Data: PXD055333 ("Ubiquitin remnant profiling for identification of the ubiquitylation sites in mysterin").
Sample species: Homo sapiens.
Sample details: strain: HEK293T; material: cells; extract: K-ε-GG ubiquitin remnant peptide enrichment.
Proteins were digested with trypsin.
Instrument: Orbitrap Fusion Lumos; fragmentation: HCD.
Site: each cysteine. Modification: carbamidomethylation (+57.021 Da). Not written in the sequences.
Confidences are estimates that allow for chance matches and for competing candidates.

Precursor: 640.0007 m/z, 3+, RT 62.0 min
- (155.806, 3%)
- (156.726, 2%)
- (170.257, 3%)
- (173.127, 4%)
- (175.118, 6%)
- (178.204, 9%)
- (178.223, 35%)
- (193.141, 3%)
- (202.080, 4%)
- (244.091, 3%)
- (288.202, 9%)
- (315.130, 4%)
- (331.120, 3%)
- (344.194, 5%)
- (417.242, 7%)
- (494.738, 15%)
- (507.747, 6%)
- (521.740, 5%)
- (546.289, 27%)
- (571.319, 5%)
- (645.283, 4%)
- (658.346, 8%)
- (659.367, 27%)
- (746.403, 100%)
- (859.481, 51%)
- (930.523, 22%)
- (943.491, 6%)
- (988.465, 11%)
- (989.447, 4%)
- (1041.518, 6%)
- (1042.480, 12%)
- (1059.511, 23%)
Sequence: TK(+114.04)NLSSNEAISLEEIR
Estimated confidence: 0.99
Elemental formula: C79H136N24O31 | Monoisotopic mass: 1916.9803 Da | From protein: DNA-dependent protein kinase catalytic subunit (PRKDC, P78527) | Protein's organism: Homo sapiens | Precursor neutral mass: 1916.980 Da | Order not shown by the fragments: T1-K2, N3-L4, S6-E8
Peak identities: {"y(1)": 175.118, "y(2)": 288.202, "y(3)": 417.242, "y(4)": 546.289, "y(5)": 659.367, "y(6)": 746.403, "y(7)": 859.481, "y(8)": 930.523, "b(2)": 344.194, "b(4)": 571.319, "b(5)": 658.346, "b(8)": 988.465, "b(8)²⁺": 494.738, "b(9)": 1059.511, "b(9)-NH3": 1042.480, "b(9)-NH3²⁺": 521.740, "internal SN": 202.080, "internal NE": 244.091, "internal NEA": 315.130}